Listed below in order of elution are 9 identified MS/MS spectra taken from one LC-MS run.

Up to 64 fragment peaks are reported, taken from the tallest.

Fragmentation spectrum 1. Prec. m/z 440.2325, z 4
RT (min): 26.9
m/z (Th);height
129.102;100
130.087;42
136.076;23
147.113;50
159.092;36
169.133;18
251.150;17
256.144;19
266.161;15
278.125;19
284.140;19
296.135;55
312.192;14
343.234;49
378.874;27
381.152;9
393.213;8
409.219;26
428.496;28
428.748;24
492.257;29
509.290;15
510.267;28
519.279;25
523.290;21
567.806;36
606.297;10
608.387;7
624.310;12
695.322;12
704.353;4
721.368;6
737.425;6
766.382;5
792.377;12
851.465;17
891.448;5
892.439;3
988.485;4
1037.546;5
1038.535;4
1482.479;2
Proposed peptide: SAHLTNPWNEHKPVK
Posterior probability: 0.99
Formula: C79H120N24O22 | Protein's organism: Mus musculus
Ions assigned: 147.113 = y1; 343.234 = y3; 608.387 = y5; 737.425 = y6; 851.465 = y7; 1037.546 = y8; 519.279 = y8²⁺; 567.806 = y9²⁺; 378.874 = y9³⁺; 296.135 = b3; 409.219 = b4; 510.267 = b5; 624.310 = b6; 721.368 = b7; 129.102 = y1-H2O; 130.087 = y1-NH3; 278.125 = b3-H2O; 492.257 = b5-H2O; 606.297 = b6-H2O; 251.150 = int. HL; 256.144 = int. PW-CO; 266.161 = int. HK; 284.140 = int. PW; 381.152 = int. NEH; 792.377 = int. PWNEHK; 159.092 = W immonium

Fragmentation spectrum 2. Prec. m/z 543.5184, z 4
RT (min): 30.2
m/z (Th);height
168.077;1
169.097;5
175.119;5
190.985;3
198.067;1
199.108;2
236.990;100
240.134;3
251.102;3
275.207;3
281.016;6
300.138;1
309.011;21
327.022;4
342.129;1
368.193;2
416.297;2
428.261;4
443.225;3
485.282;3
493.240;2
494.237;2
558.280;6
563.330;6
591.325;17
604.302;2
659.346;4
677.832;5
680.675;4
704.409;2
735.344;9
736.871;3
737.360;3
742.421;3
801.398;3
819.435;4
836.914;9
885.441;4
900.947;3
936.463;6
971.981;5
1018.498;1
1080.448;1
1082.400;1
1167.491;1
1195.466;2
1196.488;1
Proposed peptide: MPAAQAEQLAANRREEEEK
Posterior probability: 0.90
Formula: C88H147N29O33S | Protein's organism: Mus musculus
Ions assigned: 736.871 = y12²⁺; 801.398 = y13²⁺; 836.914 = y14²⁺; 558.280 = y14³⁺; 900.947 = y15²⁺; 936.463 = y16²⁺; 971.981 = y17²⁺; 680.675 = y18³⁺; 300.138 = b3

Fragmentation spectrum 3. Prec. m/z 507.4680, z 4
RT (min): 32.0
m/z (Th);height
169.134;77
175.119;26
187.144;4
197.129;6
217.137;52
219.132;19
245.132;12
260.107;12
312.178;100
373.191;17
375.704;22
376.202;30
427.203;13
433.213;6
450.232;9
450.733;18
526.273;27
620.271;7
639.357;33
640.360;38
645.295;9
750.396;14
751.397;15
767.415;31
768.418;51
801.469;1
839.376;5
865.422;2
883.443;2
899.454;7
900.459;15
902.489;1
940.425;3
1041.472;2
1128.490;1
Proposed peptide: YGDGGSSFQSTTGHCVHMR
Posterior probability: 0.90
Formula: C83H123N27O29S2 | Protein's organism: Mus musculus
Ions assigned: 175.119 = y1; 645.295 = y5; 839.376 = y7; 940.425 = y8; 1041.472 = y9; 620.271 = y11-NH3²⁺

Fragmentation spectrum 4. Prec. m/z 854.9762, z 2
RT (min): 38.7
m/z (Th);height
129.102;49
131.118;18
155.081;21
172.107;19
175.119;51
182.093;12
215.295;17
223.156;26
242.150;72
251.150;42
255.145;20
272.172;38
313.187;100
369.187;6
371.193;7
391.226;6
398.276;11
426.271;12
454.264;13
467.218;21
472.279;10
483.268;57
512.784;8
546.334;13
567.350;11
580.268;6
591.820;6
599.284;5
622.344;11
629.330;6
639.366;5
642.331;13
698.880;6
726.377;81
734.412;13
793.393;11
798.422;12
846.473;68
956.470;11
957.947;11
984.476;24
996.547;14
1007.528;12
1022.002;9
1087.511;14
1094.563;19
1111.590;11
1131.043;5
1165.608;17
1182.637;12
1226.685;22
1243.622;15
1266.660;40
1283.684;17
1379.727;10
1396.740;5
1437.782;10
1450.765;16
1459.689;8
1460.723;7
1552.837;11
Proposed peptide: LQAITASSANLRPNPR
Posterior probability: 0.99
Formula: C72H125N25O23 | Protein's organism: Mus musculus
Ions assigned: 175.119 = y1; 272.172 = y2; 483.268 = y4; 639.366 = y5; 512.784 = y9²⁺; 1111.590 = y10; 1182.637 = y11; 591.820 = y11²⁺; 1283.684 = y12; 698.880 = y13²⁺; 734.412 = y14²⁺; 798.422 = y15²⁺; 242.150 = b2; 313.187 = b3; 426.271 = b4; 1226.685 = b12; 1437.782 = b14; 255.145 = y2-NH3; 369.187 = y3-NH3; 622.344 = y5-NH3; 1007.528 = y9-NH3; 1094.563 = y10-NH3; 1165.608 = y11-NH3; 1266.660 = y12-NH3; 1379.727 = y13-NH3; 1450.765 = y14-NH3; 398.276 = a4; 846.473 = precursor-NH3²⁺

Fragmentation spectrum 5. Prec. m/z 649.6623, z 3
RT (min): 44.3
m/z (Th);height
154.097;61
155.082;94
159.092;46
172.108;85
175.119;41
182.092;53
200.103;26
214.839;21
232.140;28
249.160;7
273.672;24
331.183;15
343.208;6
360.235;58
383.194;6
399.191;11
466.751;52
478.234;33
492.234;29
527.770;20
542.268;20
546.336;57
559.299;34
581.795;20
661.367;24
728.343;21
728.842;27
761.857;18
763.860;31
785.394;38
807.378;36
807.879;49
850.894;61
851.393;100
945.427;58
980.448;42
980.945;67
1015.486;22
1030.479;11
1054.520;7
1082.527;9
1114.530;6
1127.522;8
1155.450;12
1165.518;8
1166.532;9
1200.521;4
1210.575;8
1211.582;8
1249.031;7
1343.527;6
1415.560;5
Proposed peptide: YLLRRDDTEPEPWTR
Posterior probability: 0.90
Formula: C86H131N25O27 | Protein's organism: Mus musculus
Ions assigned: 175.119 = y1; 559.299 = y4; 785.394 = y6; 1015.486 = y8; 546.336 = b4; 273.672 = b4²⁺; 466.751 = b7²⁺; 581.795 = b9²⁺; 542.268 = y4-NH3; 343.208 = b5-NH3²⁺; 249.160 = a2; 159.092 = W immonium

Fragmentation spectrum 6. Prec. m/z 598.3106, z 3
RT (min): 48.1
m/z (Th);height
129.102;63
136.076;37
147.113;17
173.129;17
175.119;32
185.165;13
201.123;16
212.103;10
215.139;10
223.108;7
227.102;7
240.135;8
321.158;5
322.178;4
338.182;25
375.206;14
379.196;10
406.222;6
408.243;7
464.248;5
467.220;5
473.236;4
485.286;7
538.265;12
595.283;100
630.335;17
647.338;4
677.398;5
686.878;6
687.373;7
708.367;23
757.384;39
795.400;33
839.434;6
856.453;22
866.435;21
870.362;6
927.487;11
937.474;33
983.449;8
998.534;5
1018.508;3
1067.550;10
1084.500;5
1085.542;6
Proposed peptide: KQSELNGVAASLGAEYR
Posterior probability: 0.99
Formula: C76H125N23O27 | Protein's organism: Mus musculus
Ions assigned: 175.119 = y1; 338.182 = y2; 467.220 = y3; 538.265 = y4; 595.283 = y5; 708.367 = y6; 795.400 = y7; 866.435 = y8; 937.474 = y9; 473.236 = b4; 757.384 = b7; 379.196 = b7²⁺; 856.453 = b8; 927.487 = b9; 464.248 = b9²⁺; 998.534 = b10; 321.158 = y2-NH3; 240.135 = b2-NH3; 839.434 = b8-NH3; 1067.550 = b11-H2O; 173.129 = int. SL-CO; 201.123 = int. SL; 136.076 = Y immonium

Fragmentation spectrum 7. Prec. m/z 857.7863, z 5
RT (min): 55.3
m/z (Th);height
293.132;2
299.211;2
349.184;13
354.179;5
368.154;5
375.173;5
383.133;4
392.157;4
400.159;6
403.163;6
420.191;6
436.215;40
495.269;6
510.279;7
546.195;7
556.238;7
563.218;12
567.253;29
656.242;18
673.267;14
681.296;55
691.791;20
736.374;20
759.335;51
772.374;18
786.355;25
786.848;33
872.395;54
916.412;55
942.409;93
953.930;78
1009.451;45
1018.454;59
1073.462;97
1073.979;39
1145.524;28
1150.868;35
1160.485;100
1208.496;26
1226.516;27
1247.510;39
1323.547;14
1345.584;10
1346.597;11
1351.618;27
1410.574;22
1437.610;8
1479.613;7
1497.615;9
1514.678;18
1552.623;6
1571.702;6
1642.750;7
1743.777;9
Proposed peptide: SWGNNNYPQQRPEPYYQQQYTQYGHNQRPPYGYY
Posterior probability: 0.90
Formula: C195H258N54O58 | Protein's organism: Mus musculus
Ions assigned: 759.335 = y6; 1351.618 = y11; 1514.678 = y12; 1642.750 = y13; 1743.777 = y14; 872.395 = y14²⁺; 953.930 = y15²⁺; 673.267 = b6; 1345.584 = b11; 1571.702 = b13; 786.355 = b13²⁺; 916.412 = b15²⁺; 1009.451 = y16-NH3²⁺; 1073.462 = y17-NH3²⁺; 656.242 = b6-NH3; 354.179 = int. PQQ; 392.157 = int. NNY; 400.159 = int. GNNN; 420.191 = int. YQQ; 510.279 = int. PQQR; 556.238 = int. YTQY; 736.374 = int. PQQRPE; 1346.597 = b11 iso1
Probable co-eluting peptide: GPPSRGGYMDDGGYSMNFNMSSSR (3+, m/z 857.35): 349.184 = y3; 436.215 = y4; 495.269 = b5; 567.253 = y5; 681.296 = y6; 772.374 = b8; 942.409 = y8; 1160.485 = y10; 1247.510 = b13; 1323.547 = y11; 1410.574 = b14; 1497.615 = b15; 1552.623 = y14

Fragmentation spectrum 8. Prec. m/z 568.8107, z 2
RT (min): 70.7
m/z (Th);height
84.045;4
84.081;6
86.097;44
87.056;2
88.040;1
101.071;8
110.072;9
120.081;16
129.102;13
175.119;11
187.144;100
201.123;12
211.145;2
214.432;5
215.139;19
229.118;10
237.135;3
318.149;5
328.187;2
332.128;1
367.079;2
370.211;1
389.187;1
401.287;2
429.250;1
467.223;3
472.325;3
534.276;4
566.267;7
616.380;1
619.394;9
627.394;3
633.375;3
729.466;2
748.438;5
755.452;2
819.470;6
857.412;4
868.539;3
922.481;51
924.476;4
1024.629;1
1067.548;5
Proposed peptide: TICAEFAILR
Posterior probability: 0.99
Formula: C51H85N13O14S | Protein's organism: Mus musculus
Ions assigned: 175.119 = y1; 401.287 = y3; 472.325 = y4; 619.394 = y5; 748.438 = y6; 819.470 = y7; 922.481 = y8; 215.139 = b2; 318.149 = b3; 389.187 = b4; 187.144 = a2; 84.045 = E-H2O immonium; 86.097 = L/I immonium; 120.081 = F immonium

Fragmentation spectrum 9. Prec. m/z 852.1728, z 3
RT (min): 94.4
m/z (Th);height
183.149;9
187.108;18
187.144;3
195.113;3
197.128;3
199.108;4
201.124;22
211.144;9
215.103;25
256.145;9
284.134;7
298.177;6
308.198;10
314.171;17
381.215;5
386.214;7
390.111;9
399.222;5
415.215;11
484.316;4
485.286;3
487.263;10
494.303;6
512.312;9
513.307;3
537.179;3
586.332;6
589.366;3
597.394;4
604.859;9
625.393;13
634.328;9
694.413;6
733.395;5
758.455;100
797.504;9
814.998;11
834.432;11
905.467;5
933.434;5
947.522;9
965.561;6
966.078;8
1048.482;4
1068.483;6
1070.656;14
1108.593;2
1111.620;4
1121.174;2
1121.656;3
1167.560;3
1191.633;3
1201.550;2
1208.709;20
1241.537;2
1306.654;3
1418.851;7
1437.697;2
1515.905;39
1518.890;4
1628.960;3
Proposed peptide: DVVTPLSTLLPPIPNSIPLRGQVK
Posterior probability: 0.90
Formula: C117H200N30O33 | Protein's organism: Mus musculus
Ions assigned: 797.504 = y7; 1208.709 = y11; 604.859 = y11²⁺; 1418.851 = y13; 1515.905 = y14; 758.455 = y14²⁺; 814.998 = y15²⁺; 1070.656 = y20²⁺; 1121.174 = y21²⁺; 215.103 = b2; 314.171 = b3; 415.215 = b4; 187.108 = a2; 183.149 = int. PL-CO; 195.113 = int. PP; 199.108 = int. TP; 201.124 = int. VT; 211.144 = int. PL; 298.177 = int. VTP; 308.198 = int. LPP; 399.222 = int. TPLS; 512.312 = int. PLSTL; 625.393 = int. PLSTLL

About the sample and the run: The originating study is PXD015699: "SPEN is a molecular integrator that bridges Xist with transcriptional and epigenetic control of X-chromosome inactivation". Biological source: Mus musculus. Recorded for this sample: material: nuclear extract; extract: GFP-trap immunoprecipitate. Protease for the digest: trypsin. The spectra come from Q Exactive HF-X, and fragmentation was by HCD.